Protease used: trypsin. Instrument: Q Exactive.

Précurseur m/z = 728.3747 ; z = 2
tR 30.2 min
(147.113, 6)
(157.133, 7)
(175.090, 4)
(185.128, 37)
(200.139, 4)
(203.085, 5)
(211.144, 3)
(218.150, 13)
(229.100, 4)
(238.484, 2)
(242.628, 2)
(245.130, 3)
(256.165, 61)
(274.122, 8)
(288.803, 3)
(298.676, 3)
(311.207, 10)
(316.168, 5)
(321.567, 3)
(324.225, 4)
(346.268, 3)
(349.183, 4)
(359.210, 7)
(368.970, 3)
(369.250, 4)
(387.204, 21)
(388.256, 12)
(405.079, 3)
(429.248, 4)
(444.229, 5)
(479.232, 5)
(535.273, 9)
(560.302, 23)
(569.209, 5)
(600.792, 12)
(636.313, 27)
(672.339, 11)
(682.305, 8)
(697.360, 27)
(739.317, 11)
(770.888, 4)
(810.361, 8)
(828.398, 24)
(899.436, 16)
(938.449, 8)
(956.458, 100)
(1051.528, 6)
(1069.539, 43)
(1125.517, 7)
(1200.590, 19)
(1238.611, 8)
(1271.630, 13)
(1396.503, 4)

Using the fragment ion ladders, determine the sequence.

Charge 2+ and m/z 728.3747 put the neutral mass of the precursor at 1454.735 Da.

Starting from water plus a proton (19.018), the y series reads from the C-terminus:
y1 147.113: +128.095 = K
y2 218.150: +71.037 = A
y4 388.256: +170.106 = possibly A + V, or G + L/I (order not shown)
y6 560.302: +172.046 = possibly D + G (order not shown)
y7 697.360: +137.058 = H
y8 828.398: +131.038 = M
y9 899.436: +71.038 = A
y10 956.458: +57.022 = G
y11 1069.539: +113.081 = L/I
y12 1200.590: +131.051 = M
y13 1271.630: +71.040 = A
From: last y ion; to: whole peptide (MH+); difference: 184.11 = possibly A + L/I (order not shown)

From a start of one proton (1.007), the b ions read from the N-terminal end:
b2 185.128: +184.121 = possibly A + L/I (order not shown)
b3 256.165: +71.037 = A
b4 387.204: +131.039 = M
b? 1125.517: +738.313 = unidentified residues
b? 1238.611: +113.094 = L/I
Beyond the last b ion, up to the whole peptide (MH+, less water): 199.12 = possibly A + K (order not shown)

The complement of y 388.256 lies 57.02 from b 1125.517: G

So far the sequence reads [184.121]AMLGAMH[172.046]GLAK, with masses in place of the unread parts. Each L may be isoleucine.

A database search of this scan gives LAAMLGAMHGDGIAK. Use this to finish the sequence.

The gap of 184.121 is LA, calculated 184.121.
The gap of 172.046 is GD, calculated 172.048.
Calculated mass 1454.737 Da; observed 1454.735 Da.

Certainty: 99%
Explained peaks: 147.113: y1+ +K | 218.150: y2+ +A | 388.256: y4+ +GI | 560.302: y6+ +GD | 697.360: y7+ +H | 349.183: y7++ | 828.398: y8+ +M | 899.436: y9+ +A | 956.458: y10+ +G | 1069.539: y11+ +L | 535.273: y11++ | 1200.590: y12+ +M | 600.792: y12++ | 1271.630: y13+ +A | 636.313: y13++ | 185.128: b2+ +LA | 256.165: b3+ +A | 387.204: b4+ +M | 1125.517: b12+ | 1238.611: b13+ +I | 200.139: y2-H2O+ | 938.449: y10-H2O+ | 1051.528: y11-H2O+ | 157.133: a2+ | 359.210: a4+ | 175.090: int(AM-CO) | 203.085: int(AM) | 245.130: int(ML) | 274.122: int(AAM) | 316.168: int(AML)